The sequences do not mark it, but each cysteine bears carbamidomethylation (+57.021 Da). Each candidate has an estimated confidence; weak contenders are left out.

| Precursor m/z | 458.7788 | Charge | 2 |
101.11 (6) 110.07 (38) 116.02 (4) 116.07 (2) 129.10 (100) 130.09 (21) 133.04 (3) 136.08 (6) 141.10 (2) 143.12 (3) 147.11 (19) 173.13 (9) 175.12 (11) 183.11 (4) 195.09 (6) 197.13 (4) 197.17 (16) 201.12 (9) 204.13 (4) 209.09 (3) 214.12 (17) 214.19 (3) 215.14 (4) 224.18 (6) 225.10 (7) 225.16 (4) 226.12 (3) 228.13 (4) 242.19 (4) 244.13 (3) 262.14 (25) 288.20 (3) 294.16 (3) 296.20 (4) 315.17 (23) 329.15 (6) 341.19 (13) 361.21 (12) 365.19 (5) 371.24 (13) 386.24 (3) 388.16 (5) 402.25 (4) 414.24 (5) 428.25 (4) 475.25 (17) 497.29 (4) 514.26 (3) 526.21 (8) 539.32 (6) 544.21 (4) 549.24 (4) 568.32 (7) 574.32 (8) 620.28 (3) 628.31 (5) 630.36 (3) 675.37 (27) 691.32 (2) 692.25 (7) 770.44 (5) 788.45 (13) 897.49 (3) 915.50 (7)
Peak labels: y1+ +K at 147.11, y2+ +D at 262.14, y3+ +V at 361.21, y4+ +N at 475.25, y5+ +V at 574.32, y6+ +T at 675.37, y7+ +L at 788.45, b2+ +KL at 242.19, b7+ at 770.44, y1-H2O+ at 129.10, y1-NH3+ at 130.09, y2-H2O+ at 244.13, b2-H2O+ at 224.18, b2-NH3+ at 225.16, b5-NH3+ at 539.32, a1+ at 101.11, a2+ at 214.19, internal TVN at 315.17, internal NVD at 329.15, internal TVNV at 414.24, internal LTVN at 428.25
Sequences that fit:
#1 KLTVNVDK | 0.99
Theoretical neutral mass: 915.5389 Da
Precursor mass error: +4.5 ppm
Share of listed intensity explained: 54%
Backbone bonds with an ion: 7 of 7
Source protein: Large ribosomal subunit protein uL15 (rplO, A0A0B7GXM8)
Protein positions: 122-129
Observed mass: 915.543 Da
Apparently also in the isolation window: HSYSCGIAGVHGK, charge 3, m/z 458.22; its peaks: y2+ at 204.13, b2+ at 225.10, y3+ at 341.19, b3+ at 388.16, y5+ at 497.29, y6+ at 568.32, b6+ at 692.25

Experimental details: Experimental condition: material: cell pellet. Enzyme used for proteolysis: trypsin. For these measurements the instrument was Q Exactive.